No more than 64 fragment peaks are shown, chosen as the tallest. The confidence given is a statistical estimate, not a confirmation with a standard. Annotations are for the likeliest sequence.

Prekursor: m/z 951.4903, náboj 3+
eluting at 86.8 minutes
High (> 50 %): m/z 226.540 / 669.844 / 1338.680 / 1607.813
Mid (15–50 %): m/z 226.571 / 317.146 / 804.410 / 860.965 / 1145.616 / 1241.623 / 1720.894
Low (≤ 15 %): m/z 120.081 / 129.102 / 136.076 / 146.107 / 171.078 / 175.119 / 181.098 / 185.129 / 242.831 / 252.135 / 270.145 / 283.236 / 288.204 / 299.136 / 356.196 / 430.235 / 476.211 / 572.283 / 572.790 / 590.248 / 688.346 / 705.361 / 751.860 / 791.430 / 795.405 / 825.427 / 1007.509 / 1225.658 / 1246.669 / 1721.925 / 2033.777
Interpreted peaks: 175.119 = y1 +R, 288.204 = y2 +L, 791.430 = y7, 1007.509 = y9 +SE, 572.790 = y10^2 +H, 1241.623 = y11 +P, 1338.680 = y12 +P, 669.844 = y12^2, 705.361 = y13^2 +A, 1607.813 = y15 +PT, 804.410 = y15^2, 1720.894 = y16 +L, 860.965 = y16^2, 317.146 = b3 +TSQ, 430.235 = b4 +L, 795.405 = y15-H2O^2, 171.078 = b2-H2O, 299.136 = b3-H2O, 185.129 = internal AI, 252.135 = internal PTA-H2O, 270.145 = internal PTA, 476.211 = internal QEFA, 120.081 = imm(F)
Sequence: TSQLNQEFAILPTAPPHSEGGIFELR, 0.90
Molecular formula: C128H198N34O40
Calculated monoisotopic mass: 2851.4505 Da
Mass error: -0.5 ppm
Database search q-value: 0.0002
Observed mass: 2851.449 Da
Stretches of unproven order: T1-Q3, N5-I10, P12-T13, S18-E19, G20-E24

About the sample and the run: The sample is from Fomitopsis pinicola. Proteins run briefly into SDS-PAGE, excised as a single band, trypsin digested; peptides analysed by LC-MS/MS on an Orbitrap (Q-Exactive HF / Exploris 480). The protease here was trypsin. MS used: Orbitrap Exploris 480.